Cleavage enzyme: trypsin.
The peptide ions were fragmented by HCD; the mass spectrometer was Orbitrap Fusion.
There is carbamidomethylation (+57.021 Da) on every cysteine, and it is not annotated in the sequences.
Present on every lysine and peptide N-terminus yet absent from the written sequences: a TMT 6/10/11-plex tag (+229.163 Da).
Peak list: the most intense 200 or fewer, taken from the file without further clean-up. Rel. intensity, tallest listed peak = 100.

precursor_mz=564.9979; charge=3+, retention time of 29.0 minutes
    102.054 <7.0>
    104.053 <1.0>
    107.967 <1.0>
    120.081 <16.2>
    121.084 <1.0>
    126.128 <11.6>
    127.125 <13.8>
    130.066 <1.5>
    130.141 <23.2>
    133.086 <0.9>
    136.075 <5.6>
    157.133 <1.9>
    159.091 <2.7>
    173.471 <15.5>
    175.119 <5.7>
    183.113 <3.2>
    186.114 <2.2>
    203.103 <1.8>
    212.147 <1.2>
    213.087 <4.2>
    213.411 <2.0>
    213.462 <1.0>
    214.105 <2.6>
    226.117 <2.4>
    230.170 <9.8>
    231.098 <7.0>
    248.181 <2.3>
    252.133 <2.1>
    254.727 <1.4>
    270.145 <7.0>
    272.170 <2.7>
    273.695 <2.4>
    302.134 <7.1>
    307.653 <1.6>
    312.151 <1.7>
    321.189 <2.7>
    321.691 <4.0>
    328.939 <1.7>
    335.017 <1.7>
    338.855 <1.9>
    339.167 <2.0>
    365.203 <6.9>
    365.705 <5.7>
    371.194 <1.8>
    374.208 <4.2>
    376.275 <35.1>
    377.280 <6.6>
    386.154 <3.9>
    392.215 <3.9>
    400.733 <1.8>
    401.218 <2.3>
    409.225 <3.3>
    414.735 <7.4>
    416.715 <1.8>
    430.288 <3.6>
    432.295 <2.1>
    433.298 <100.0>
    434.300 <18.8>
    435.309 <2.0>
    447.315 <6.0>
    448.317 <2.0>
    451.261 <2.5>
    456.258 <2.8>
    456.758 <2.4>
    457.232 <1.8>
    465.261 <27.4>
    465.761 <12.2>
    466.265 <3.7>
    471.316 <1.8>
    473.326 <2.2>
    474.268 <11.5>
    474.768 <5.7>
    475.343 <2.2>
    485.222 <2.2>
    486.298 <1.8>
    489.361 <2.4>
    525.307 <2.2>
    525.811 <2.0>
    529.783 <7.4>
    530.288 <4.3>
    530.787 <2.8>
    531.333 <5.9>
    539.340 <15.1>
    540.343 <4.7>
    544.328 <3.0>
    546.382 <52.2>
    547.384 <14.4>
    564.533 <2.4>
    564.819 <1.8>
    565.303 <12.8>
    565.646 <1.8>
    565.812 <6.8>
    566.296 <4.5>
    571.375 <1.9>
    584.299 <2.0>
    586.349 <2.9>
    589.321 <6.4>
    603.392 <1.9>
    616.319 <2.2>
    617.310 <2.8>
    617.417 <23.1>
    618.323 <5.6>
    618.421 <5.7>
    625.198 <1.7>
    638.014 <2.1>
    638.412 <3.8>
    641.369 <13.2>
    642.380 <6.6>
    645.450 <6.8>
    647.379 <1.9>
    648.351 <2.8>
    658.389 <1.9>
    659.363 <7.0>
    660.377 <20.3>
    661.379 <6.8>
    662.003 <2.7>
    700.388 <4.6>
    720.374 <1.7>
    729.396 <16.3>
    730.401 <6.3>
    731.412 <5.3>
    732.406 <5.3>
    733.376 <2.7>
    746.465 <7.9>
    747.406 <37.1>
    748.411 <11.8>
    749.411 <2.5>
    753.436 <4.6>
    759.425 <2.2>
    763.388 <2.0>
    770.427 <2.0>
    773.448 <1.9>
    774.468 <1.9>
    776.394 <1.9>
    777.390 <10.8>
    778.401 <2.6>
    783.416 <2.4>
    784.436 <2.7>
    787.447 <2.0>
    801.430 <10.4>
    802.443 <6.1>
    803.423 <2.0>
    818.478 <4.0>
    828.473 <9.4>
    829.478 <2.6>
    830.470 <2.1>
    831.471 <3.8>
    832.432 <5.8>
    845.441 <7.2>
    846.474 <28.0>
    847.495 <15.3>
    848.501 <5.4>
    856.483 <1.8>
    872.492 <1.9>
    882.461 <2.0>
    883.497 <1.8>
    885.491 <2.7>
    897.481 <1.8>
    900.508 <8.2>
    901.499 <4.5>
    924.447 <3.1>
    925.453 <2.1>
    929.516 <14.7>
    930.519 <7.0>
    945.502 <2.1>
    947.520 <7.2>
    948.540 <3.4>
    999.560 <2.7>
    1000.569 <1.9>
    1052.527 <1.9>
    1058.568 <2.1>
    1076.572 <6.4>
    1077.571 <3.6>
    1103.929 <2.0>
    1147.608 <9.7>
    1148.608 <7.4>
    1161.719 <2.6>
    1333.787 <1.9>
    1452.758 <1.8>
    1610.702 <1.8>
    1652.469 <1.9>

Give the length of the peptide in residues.
Residues: 12.

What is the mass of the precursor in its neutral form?
1691.972 Da = 3 × (m/z − 1.00728).

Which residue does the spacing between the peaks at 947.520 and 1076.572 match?
Delta = 129.052; match: glutamate (E) (residue mass 129.043).

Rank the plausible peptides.
* SITESVTEALGK, 99%

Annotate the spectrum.
- imm E, 102.054
- tag reporter, 126.128
- tag reporter, 127.125
- tag reporter, 130.141
- internal TE-CO, 203.103
- internal TE-H2O, 213.087
- whole tag, 230.170
- internal TE, 231.098
- y3^2, 273.695
- internal TEA, 302.134
- internal EALG, 371.194
- y1, 376.275
- y1 iso1, 377.280
- b2, 430.288
- y2, 433.298
- y2 iso1, 434.300
- b3, 531.333
- y3, 546.382
- y3 iso1, 547.384
- y4, 617.417
- y4 iso1, 618.421
- b4, 660.377
- b4 iso1, 661.379
- b5-H2O, 729.396
- b5-H2O iso1, 730.401
- y5, 746.465
- b5, 747.406
- b5 iso1, 748.411
- b5 iso2, 749.411
- a6, 818.478
- b6-H2O, 828.473
- b6-H2O iso1, 829.478
- y6-NH3, 830.470
- b6, 846.474
- y6, 847.495
- y6 iso1, 848.501
- b7-H2O, 929.516
- b7-H2O iso1, 930.519
- b7, 947.520
- b8-H2O, 1058.568
- b8, 1076.572
- b8 iso1, 1077.571
- b9, 1147.608
- b9 iso1, 1148.608

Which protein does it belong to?
Uncharacterized protein (CHLRE_17g734516v5, A8IW48), residues 139 to 150.

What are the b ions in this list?
b2, b3, b4, b5, b6, b7, b8 and b9.

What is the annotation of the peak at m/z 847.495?
Ion: y6. m/z: 847.495. Corresponds to the last 6 residues (TEALGK), charge 1+.

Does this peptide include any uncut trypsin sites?
There are none.